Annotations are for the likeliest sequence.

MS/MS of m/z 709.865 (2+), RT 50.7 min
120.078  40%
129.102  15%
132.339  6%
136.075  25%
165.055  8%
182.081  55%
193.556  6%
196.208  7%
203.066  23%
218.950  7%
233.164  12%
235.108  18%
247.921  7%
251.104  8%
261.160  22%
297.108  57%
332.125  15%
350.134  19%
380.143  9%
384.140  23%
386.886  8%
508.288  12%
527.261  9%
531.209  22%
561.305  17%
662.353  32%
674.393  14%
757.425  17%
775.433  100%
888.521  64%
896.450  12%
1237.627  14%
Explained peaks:
b7	775.433
b8	888.521
y2	297.108
y1	182.081
immonium F	120.078
b6	662.353
immonium Y	136.075
internal SD	203.066
y3	384.140
y4	531.209
internal IF	261.160
internal FSD	350.134
internal FS	235.108
b7-H2O	757.425
internal FSD-H2O	332.125
internal IF-CO	233.164
Peptide: ITKM(+15.99)TAIIFSDY (0.98)
Modifications: oxidation on M4
Explained intensity: 77%
Protein match: Golgi apparatus protein 1 (GLG1, Q92896)
Position in protein: 220-231
Precursor neutral mass: 1417.715 Da
Residues whose order the peaks leave open: I1-A6

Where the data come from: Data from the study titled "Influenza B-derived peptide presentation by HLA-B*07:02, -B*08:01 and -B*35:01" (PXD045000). Taxon: Homo sapiens. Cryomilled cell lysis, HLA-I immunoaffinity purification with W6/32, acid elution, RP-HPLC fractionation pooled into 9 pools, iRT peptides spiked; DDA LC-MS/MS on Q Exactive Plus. The sample: strain: C1R.B*07:02; material: B-lymphoblastoid cells; genotype: transfected with HLA-B*07:02; treatment: uninfected; extract: HLA class I peptides immunopurified with W6/32 antibody; fraction: pool 2. Measurement was carried out with no protease digestion.